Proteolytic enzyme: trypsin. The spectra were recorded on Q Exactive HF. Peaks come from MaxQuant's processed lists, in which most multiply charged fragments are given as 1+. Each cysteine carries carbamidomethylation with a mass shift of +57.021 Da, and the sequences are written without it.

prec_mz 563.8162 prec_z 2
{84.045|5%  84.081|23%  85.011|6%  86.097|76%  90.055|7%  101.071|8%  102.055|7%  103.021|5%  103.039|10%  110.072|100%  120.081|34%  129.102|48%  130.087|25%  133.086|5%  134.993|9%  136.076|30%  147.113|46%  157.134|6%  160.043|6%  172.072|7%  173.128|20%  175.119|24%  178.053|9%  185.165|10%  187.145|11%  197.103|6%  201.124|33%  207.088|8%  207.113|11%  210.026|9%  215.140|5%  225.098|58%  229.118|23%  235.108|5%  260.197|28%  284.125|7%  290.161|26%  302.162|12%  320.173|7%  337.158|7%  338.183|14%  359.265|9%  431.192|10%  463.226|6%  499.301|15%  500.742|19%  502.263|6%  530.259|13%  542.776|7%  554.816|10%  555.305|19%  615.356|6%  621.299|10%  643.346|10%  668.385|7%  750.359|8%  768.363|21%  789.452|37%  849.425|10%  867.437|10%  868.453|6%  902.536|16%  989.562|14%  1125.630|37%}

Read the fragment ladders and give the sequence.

A precursor at m/z 563.8162 with charge 2+ means a neutral mass of 1125.618 Da.

y series, C-terminal end first, starting from the mass of water plus a proton (19.018):
y1 147.113: +128.095 = K
y2 260.197: +113.084 = L/I
y3 359.265: +99.068 = V
y? 789.452: +430.187 = a gap, not read here
y? 902.536: +113.084 = L/I
y? 989.562: +87.026 = S
Taking the last y ion from MH+ leaves 137.06 = H

b ladder, starting at 1.007 for a proton, read from the N-terminus:
b2 225.098: +224.091 = possibly H + S
b3 338.183: +113.085 = L/I
b? 621.299: +283.116 = possibly P + W
b? 768.363: +147.064 = F
b? 867.437: +99.074 = V
Final b -> MH+ less water: 241.18 = possibly K + L/I

These steps get as far as HSL(283.116 Da)FVLK, leaving the gaps open. L = Leu or Ile.

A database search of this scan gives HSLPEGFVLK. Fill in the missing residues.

PEG weighs 283.117, for the gap of 283.116.
Total: 1125.618 Da calculated, 1125.618 Da from the precursor.

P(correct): 99%
Assignments: Imm-H = 110.072, Imm-L/I = 86.097, b2 = 225.098, y1-H2O = 129.102, y1 = 147.113, y7 = 789.452, Imm-F = 120.081, SL internal = 201.124, y2 = 260.197, y1-NH3 = 130.087, Imm-K-NH3 = 84.081, b7 = 768.363, SL-CO internal = 173.128, precursor-NH3++ = 555.305, y8 = 902.536, y9 = 989.562, b3 = 338.183, PEGFV internal = 530.259, precursor-H2O++ = 554.816, PEGF internal = 431.192, b8 = 867.437, b8-H2O = 849.425, b6 = 621.299, PEGFVL internal = 643.346, y3 = 359.265, b2-H2O = 207.088, b7-H2O = 750.359, b3-H2O = 320.173, PEG internal = 284.125, Imm-E = 102.055, a2 = 197.103, Imm-E-H2O = 84.045